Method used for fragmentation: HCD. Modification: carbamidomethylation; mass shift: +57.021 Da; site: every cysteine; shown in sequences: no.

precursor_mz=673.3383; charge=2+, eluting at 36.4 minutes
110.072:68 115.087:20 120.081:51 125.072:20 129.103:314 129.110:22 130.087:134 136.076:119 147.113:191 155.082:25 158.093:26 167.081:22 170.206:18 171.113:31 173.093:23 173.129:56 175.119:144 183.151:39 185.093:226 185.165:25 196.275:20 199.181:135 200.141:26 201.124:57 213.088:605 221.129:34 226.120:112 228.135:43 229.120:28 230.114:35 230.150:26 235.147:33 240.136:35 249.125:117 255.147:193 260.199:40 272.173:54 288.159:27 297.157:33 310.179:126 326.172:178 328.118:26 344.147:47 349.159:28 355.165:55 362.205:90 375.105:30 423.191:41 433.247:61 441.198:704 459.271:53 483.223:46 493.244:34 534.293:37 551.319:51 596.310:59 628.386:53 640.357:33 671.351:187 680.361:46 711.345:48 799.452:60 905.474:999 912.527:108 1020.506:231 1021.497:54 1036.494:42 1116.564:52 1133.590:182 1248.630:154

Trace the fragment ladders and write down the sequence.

For the precursor at m/z 673.3383 in charge state 2+, the neutral mass is 1344.662 Da.

y-ion ladder, read starting at the C-terminus, from H2O plus a proton (19.018):
y1 147.113: +128.095 = K
y2 310.179: +163.066 = Y
y4 551.319: +241.140 = a gap consistent with L/I + Q
y5 680.361: +129.042 = E
y7 905.474: +225.113 = a gap consistent with P + Q
y8 1020.506: +115.032 = D
y9 1133.590: +113.084 = L/I
y10 1248.630: +115.040 = D
The last y ion falls 97.04 short of MH+, which corresponds to P

Take a proton (1.007) as the start and read the b series from the N-terminus:
b2 213.088: +212.081 = a gap consistent with D + P
b3 326.172: +113.084 = L/I
b4 441.198: +115.026 = D
b ion 1036.494: +595.296 = a gap that this step does not resolve
Last b ion to MH+ minus water: 291.16 = a gap consistent with K + Y

These singly charged ions give only part of the sequence: PDLD(225.113 Da)E(241.140 Da)YK. Each L may be isoleucine.

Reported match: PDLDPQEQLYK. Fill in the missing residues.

The gap of 225.113 is PQ, calculated 225.111.
The gap of 241.140 is QL, calculated 241.143.
Total: 1344.656 Da calculated, 1344.662 Da from the precursor.

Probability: 0.99
Annotation:
y1-H2O: 129.10
y1-NH3: 130.09
Y immonium: 136.08
y1: 147.11
a2: 185.09
int(DL-CO): 201.12
b2: 213.09
int(PQ): 226.12
int(DL): 229.12
y2: 310.18
b3: 326.17
int(DLD): 344.15
int(PQE): 355.17
b4-H2O: 423.19
b4: 441.20
int(PQEQ): 483.22
y4-NH3: 534.29
y4: 551.32
int(PQEQL): 596.31
y5: 680.36
y7: 905.47
y8: 1020.51
b9: 1036.49
y9-NH3: 1116.56
y9: 1133.59
y10: 1248.63